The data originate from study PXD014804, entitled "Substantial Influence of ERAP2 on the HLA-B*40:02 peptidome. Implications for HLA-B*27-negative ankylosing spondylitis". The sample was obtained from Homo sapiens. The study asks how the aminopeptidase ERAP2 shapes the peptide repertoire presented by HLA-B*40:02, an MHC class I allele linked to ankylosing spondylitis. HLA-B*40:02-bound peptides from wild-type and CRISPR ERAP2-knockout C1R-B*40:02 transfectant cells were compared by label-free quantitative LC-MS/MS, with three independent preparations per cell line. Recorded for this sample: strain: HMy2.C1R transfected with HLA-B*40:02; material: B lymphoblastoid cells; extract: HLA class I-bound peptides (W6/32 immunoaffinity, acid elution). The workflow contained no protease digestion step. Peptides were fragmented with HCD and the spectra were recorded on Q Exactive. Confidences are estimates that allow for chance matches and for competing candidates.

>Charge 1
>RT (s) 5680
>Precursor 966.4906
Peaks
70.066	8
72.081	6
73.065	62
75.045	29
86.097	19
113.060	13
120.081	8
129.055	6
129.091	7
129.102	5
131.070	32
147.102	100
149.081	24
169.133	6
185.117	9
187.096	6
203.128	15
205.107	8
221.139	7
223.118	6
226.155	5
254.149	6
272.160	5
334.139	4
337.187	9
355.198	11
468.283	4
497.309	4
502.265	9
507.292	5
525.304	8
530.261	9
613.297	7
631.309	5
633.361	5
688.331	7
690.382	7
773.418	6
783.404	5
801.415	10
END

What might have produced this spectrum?
FEGPVTGIF, 0.99

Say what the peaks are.
- 633.361: y6+
- 690.382: y7+
- 334.139: b3+
- 530.261: b5+
- 631.309: b6+
- 688.331: b7+
- 801.415: b8+
- 613.297: b6-H2O+
- 783.404: b8-H2O+
- 502.265: a5+
- 773.418: a8+
- 70.066: immonium P
- 72.081: immonium V
- 86.097: immonium L/I
- 120.081: immonium F

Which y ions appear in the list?
y6 and y7.

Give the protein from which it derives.
Exportin-2 (CSE1L, P55060), residues 397 to 405.